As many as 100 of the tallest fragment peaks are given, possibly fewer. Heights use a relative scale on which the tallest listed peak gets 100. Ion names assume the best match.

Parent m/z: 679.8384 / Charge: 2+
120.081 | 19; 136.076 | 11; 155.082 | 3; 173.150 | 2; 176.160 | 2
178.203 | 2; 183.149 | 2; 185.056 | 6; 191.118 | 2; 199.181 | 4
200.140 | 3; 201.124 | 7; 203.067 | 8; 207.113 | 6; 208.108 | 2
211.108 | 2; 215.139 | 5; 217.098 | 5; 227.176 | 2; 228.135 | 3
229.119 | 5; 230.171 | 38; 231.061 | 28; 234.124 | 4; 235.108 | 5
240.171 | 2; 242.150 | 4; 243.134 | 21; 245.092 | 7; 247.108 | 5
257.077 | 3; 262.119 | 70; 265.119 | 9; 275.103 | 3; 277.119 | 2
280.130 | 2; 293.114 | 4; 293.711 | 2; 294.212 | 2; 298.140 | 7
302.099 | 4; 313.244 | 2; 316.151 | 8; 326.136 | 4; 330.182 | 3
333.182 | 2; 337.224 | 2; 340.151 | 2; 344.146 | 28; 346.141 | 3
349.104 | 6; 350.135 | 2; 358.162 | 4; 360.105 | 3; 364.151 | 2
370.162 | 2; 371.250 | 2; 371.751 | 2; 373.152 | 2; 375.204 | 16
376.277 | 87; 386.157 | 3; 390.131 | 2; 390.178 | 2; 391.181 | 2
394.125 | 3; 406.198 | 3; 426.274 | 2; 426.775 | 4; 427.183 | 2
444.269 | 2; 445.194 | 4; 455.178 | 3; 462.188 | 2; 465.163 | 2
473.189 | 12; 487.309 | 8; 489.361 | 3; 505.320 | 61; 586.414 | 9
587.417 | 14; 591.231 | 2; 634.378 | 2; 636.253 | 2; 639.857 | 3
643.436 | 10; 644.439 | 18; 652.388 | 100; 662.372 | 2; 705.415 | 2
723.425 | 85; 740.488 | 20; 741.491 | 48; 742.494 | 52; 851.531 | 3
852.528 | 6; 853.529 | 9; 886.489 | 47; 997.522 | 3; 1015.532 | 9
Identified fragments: 120.081 -> immonium F, 136.076 -> immonium Y, 201.124 -> int DL-CO, 203.067 -> a2, 207.113 -> int YA-CO, 215.139 -> int LE-CO, 229.119 -> int DL, 230.171 -> intact tag, 231.061 -> b2, 235.108 -> int YA, 243.134 -> int LE, 265.119 -> int EY-CO, 275.103 -> int EY-H2O, 277.119 -> int FE, 293.114 -> int EY, 316.151 -> a3, 326.136 -> b3-H2O, 340.151 -> int DLE-H2O, 344.146 -> b3, 346.141 -> int EYA-H2O, 358.162 -> int DLE, 364.151 -> int EYA, 376.277 -> y1, 406.198 -> int LEY, 445.194 -> a4, 455.178 -> b4-H2O, 473.189 -> b4, 487.309 -> y2-H2O, 505.320 -> y2, 634.378 -> y3-H2O, 636.253 -> b5, 652.388 -> y3, 705.415 -> y4-H2O, 723.425 -> y4, 886.489 -> y5, 997.522 -> y6-H2O, 1015.532 -> y6
Peptide call: DDLEYAFEK(tmt)
Assignment confidence: 99%
Mods: a TMT 6/10/11-plex tag on K9
Calculated mass: 1357.6605 Da
Error: +1.3 ppm
Observed mass: 1357.662 Da

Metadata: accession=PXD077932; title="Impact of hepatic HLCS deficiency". The analysed material came from Mus musculus. Conditions of this sample: run type: fraction series; material: liver; genotype: Hlcs floxed; time: 24 h fasted; tmt mix: eGFP-injected control and iCre-injected Hlcs liver knockout; fraction: 7. Digested with trypsin. Fragmentation by HCD; spectra measured on Orbitrap Fusion Lumos.